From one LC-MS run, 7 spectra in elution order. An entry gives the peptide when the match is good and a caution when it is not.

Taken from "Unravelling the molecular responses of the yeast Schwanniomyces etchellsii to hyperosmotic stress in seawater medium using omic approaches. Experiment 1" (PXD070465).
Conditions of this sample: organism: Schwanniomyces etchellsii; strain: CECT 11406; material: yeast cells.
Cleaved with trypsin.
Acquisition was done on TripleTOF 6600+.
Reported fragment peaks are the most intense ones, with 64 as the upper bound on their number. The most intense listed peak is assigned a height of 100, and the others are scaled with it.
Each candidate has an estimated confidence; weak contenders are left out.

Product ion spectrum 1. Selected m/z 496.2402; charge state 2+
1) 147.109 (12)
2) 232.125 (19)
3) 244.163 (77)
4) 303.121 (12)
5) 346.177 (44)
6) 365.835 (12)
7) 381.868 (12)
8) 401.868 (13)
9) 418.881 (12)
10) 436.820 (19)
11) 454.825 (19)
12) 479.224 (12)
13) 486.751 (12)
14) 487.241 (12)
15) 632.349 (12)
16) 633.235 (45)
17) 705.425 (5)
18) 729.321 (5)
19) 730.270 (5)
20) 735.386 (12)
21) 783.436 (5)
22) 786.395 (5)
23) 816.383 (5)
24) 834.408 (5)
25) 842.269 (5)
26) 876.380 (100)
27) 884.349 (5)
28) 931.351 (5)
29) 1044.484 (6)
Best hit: no reliable match
Observed mass: 990.466 Da

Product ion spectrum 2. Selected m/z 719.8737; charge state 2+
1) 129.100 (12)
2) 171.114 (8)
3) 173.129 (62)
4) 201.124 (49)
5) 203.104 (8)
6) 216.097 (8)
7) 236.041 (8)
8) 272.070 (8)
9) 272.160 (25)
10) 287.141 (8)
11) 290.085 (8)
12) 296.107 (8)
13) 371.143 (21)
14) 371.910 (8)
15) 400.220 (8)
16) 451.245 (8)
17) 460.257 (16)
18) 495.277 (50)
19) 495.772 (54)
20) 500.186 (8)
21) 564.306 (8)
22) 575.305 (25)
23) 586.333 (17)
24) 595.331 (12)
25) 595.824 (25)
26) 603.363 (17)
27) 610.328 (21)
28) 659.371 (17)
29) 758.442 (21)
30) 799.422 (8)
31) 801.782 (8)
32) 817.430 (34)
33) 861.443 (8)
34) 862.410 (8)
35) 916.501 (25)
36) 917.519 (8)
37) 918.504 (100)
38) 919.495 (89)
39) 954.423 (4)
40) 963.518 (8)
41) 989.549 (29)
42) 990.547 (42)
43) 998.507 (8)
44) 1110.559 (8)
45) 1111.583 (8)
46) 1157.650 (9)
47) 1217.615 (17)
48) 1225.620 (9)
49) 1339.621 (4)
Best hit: no reliable match
Observed mass: 1437.733 Da

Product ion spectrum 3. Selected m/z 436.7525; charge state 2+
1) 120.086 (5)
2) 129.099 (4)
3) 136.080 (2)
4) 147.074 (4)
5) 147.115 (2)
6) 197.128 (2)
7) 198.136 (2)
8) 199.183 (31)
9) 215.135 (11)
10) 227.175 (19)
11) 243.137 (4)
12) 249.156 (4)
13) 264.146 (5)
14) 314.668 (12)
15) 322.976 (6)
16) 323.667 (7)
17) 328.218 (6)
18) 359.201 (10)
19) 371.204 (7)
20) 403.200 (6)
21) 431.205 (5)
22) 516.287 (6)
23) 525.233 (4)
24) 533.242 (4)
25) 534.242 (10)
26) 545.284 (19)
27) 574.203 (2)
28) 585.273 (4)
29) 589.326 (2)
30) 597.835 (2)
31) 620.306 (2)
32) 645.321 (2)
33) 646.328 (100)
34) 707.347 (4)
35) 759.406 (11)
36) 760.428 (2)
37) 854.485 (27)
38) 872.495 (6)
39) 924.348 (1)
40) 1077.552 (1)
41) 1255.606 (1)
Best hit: LLTWSPR
Probability: 0.65
Other contenders: other (prob. 0.35)
Observed mass: 871.490 Da
Assignments:
| m/z | ion |
|---|---|
| 197.128 | int(LT-18) |
| 199.183 | a2 |
| 215.135 | int(LT) |
| 227.175 | b2 |
| 314.668 | y5-18^2 |
| 323.667 | y5^2 |
| 328.218 | b3 |
| 359.201 | y3 |
| 371.204 | y6-18^2 |
| 545.284 | y4 |
| 646.328 | y5 |
| 759.406 | y6 |
| 872.495 | prec |

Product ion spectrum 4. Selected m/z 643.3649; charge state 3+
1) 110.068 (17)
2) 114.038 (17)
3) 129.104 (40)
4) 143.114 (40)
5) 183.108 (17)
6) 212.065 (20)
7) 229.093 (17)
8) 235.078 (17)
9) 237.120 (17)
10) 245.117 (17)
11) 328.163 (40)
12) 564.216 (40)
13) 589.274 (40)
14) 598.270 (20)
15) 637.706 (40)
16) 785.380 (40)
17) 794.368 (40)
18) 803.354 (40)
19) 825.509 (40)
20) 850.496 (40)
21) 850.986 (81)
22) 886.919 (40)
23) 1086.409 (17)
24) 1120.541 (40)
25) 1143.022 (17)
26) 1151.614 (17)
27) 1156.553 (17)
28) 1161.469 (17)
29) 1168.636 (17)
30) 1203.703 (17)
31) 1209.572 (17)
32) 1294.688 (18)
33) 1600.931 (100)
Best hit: NNVSVLVDQLSEKNKIK
Probability: 0.55
Other contenders: other (prob. 0.45)
Observed mass: 1927.073 Da
Assignments:
| m/z | ion |
|---|---|
| 129.104 | y1-18 |
| 212.065 | b2-17 |
| 229.093 | b2 |
| 328.163 | b3 |
| 850.496 | y15^2 |
| 1151.614 | b11-18 |
| 1600.931 | y14 |

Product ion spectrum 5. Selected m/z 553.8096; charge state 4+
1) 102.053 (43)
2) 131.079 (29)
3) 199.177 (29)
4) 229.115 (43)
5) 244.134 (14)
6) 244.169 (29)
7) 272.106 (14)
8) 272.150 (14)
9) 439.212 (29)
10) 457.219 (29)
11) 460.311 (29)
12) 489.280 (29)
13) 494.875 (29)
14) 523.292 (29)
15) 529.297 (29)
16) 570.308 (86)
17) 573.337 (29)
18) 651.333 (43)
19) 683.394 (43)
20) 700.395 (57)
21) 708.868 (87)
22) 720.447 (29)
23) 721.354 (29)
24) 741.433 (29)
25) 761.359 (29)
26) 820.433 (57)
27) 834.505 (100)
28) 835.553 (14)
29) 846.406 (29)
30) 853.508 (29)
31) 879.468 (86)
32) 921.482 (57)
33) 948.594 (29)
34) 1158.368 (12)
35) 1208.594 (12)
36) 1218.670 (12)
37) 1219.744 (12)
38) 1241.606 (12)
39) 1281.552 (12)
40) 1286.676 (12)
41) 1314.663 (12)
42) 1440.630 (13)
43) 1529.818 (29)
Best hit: LLDIDLIDEETRQELLRK
Probability: 0.80
Other contenders: other (prob. 0.20)
Observed mass: 2211.209 Da
Assignments:
| m/z | ion |
|---|---|
| 102.053 | imm E |
| 199.177 | a2 |
| 570.308 | b5 |
| 683.394 | b6 |
| 708.868 | y11^2 |
| 879.468 | y14^2 |
| 1529.818 | y12 |

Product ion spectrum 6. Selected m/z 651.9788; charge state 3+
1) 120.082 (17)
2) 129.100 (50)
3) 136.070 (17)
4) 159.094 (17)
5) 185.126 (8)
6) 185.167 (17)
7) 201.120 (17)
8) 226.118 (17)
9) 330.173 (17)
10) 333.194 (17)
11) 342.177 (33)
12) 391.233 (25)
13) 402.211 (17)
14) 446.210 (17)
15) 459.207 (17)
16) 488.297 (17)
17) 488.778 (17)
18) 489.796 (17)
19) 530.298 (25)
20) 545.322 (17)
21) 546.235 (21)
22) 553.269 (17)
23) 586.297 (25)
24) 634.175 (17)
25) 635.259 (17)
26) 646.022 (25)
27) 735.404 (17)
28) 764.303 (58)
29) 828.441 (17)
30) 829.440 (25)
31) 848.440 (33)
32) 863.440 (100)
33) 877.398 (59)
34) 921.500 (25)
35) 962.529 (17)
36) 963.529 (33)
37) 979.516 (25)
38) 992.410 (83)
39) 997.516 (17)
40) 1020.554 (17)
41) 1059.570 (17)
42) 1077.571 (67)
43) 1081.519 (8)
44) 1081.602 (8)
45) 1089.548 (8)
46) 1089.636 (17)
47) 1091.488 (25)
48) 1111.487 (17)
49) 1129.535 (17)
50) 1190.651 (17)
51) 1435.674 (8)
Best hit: DKC[+57.0215]SC[+57.0215]LIDVETLEIMK
Probability: 0.50
Other contenders: other (prob. 0.50)
Observed mass: 1952.915 Da
Assignments:
| m/z | ion |
|---|---|
| 226.118 | b2-18 |
| 391.233 | y3 |
| 764.303 | b6 |
| 863.440 | y7 |
| 877.398 | b7 |
| 962.529 | y8 |
| 992.410 | b8 |
| 1091.488 | b9 |
| 1190.651 | y10 |

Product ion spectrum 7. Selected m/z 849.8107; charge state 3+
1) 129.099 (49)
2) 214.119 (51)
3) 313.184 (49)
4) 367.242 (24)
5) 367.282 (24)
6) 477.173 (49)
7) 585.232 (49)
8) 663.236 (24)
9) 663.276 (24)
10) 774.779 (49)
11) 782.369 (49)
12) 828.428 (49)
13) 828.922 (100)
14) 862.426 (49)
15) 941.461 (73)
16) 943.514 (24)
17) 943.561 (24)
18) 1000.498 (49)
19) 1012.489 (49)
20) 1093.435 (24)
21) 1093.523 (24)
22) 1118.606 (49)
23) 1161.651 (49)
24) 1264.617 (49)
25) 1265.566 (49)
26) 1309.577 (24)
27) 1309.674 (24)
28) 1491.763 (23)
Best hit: no confident match
Observed mass: 2546.410 Da